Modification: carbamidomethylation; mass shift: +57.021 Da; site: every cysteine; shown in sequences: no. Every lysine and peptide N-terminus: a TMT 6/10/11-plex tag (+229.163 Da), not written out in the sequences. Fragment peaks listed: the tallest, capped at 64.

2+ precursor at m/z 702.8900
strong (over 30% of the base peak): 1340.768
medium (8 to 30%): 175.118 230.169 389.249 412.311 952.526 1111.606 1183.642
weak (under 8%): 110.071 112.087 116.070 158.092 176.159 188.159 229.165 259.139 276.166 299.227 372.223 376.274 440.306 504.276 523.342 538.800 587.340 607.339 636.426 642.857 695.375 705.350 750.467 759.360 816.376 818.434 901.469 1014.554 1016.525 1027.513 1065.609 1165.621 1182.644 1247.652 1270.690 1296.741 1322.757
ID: PIM(ox)LNSDLTR, high
Theoretical neutral mass: 1403.7645 Da
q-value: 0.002
From protein: Large ribosomal subunit protein uL4 C-terminal domain-containing protein (NEMVEDRAFT_v1g237610, A7SZ61)
Position in protein: 280-289
Species: Nematostella vectensis
Observed mass: 1403.765 Da
Peak assignments: 175.12 -> y1, 276.17 -> y2, 389.25 -> y3, 504.28 -> y4, 705.35 -> y6, 818.43 -> y7, 440.31 -> b2, 587.34 -> b3, 1016.53 -> b7, 158.09 -> y1-17, 259.14 -> y2-17, 372.22 -> y3-17, 901.47 -> y8-64, 1014.55 -> y9-64, 523.34 -> b3-64, 636.43 -> b4-64, 750.47 -> b5-64, 952.53 -> b7-64, 1065.61 -> b8-64, 1111.61 -> b8-18, 299.23 -> a1, 412.31 -> a2, 112.09 -> Imm-R-17, 230.17 -> cleaved tag

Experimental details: Material from Nematostella vectensis was analysed. Recorded for this sample: material: decellularized mesoglea (extracellular matrix). Proteins were digested with trypsin. The spectra were recorded on Q Exactive.